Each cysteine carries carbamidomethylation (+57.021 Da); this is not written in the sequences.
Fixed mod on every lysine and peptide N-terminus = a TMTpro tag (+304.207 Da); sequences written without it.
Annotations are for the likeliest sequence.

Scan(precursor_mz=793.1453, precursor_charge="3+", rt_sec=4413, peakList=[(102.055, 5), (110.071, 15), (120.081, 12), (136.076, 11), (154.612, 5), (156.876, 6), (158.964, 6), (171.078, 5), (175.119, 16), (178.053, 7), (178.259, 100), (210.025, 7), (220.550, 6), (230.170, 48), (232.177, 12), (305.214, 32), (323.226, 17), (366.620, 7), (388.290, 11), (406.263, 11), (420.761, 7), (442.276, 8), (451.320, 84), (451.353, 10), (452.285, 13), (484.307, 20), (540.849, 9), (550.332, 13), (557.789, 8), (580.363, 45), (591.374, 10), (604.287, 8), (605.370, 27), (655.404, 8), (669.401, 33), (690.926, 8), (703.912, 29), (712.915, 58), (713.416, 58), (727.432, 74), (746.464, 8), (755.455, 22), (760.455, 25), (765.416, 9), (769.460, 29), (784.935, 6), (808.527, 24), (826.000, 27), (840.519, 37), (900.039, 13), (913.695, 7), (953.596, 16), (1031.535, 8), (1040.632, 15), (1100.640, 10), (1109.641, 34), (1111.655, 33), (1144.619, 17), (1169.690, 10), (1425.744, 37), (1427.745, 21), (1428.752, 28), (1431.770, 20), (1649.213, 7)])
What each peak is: {"y1": 451.320, "y2": 580.363, "y3": 727.432, "y4": 840.519, "y4^2+": 420.761, "y5": 953.596, "y6": 1040.632, "b1": 406.263, "b3^2+": 484.307, "b4^2+": 540.849, "b5^2+": 605.370, "b6^2+": 669.401, "b7^2+": 712.915, "b8^2+": 769.460, "b9^2+": 826.000, "b7-18^2+": 703.912, "b8-18^2+": 760.455, "imm. E": 102.055, "imm. F": 120.081, "cleaved tag": 305.214, "b7^2+ 13C": 713.416}
Peptide: TKELEQSLLFEK
Conf.: near certain
Modified residues: only the fixed ones; Elemental formula: C90[13C]21H184N18[15N]6O31; Calculated mass: 2376.4086 Da; Error: +2.3 ppm; Matched intensity: 49%; From protein: CAP-GLY domain containing linker protein 1 (Clip1, F8WIA1); Observed mass: 2376.414 Da; Order taken from the database: K2-E3

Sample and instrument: Organism: Mus musculus. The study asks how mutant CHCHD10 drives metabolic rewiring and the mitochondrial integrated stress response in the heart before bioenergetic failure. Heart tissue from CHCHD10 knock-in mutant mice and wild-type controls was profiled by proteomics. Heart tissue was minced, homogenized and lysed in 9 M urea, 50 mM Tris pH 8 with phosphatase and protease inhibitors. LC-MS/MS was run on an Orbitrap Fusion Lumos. Recorded for this sample: material: heart. Protein cleavage by trypsin. Run on Orbitrap Fusion Lumos, fragmented with HCD.